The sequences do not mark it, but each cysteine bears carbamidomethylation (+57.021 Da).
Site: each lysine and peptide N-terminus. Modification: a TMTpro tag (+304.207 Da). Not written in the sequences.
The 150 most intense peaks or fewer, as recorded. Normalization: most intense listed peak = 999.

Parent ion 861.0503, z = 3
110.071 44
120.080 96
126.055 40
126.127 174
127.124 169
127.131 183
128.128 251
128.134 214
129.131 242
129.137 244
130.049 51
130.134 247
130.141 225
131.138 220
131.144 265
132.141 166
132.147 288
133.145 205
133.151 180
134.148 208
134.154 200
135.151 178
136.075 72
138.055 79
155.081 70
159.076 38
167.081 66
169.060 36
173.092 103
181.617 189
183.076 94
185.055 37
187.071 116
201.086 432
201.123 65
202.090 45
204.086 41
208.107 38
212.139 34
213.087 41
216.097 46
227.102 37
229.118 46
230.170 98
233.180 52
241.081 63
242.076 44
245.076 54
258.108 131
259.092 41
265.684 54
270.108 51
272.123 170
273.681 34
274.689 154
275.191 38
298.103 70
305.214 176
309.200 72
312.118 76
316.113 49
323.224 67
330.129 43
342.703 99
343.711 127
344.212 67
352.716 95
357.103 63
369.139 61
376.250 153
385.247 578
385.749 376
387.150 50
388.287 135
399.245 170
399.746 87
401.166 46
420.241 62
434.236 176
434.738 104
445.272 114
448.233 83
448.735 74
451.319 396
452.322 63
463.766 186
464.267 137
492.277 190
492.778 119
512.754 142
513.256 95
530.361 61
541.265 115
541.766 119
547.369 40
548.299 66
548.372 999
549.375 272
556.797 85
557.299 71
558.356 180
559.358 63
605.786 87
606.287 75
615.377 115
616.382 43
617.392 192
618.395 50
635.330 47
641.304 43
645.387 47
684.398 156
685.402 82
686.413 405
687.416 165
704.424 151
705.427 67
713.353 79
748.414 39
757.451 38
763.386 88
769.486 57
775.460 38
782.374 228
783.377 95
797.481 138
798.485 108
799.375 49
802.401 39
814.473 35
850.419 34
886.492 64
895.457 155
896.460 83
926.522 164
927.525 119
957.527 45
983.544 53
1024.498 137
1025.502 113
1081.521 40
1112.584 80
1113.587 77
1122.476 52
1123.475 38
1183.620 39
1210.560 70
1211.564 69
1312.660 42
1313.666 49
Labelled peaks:
451.319  y1+
132.147  reporter ion
131.144  reporter ion
128.128  reporter ion
130.134  reporter ion
129.137  reporter ion
129.131  reporter ion
130.141  reporter ion
131.138  reporter ion
128.134  reporter ion
134.148  reporter ion
133.145  reporter ion
134.154  reporter ion
127.131  reporter ion
133.151  reporter ion
135.151  reporter ion
305.214  tag ion
126.127  reporter ion
127.124  reporter ion
132.141  reporter ion
895.457  y5+
512.754  y6++
1024.498  y6+
541.766  y7++ M+1
541.265  y7++
1025.502  y6+ M+1
513.256  y6++ M+1
605.786  y8++
448.233  y5++
896.460  y5+ M+1
606.287  y8++ M+1
448.735  y5++ M+1
136.075  immonium Y
1210.560  y8+
1211.564  y8+ M+1
452.322  y1+ M+1
1081.521  y7+
748.414  y4-H2O+
Peptide call: EEEEEYEEEGEEEGEK
Confidence: probable
Not ruled out: none close
Mods: only the fixed ones
Bonds covered: 5 of 15
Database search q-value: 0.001
Protein's organism: Homo sapiens

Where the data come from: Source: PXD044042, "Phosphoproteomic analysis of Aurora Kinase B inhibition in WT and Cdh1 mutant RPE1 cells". Source organism: Homo sapiens. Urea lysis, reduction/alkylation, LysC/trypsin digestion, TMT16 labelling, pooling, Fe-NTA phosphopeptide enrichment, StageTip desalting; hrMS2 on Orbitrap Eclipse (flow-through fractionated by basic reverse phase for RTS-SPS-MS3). Experimental condition: strain: RPE1; material: cells; tmt mix: wild type and Cdh1 mutant, barasertib and untreated. Digested with trypsin. The instrument in this experiment was Orbitrap Eclipse; ions were fragmented by HCD.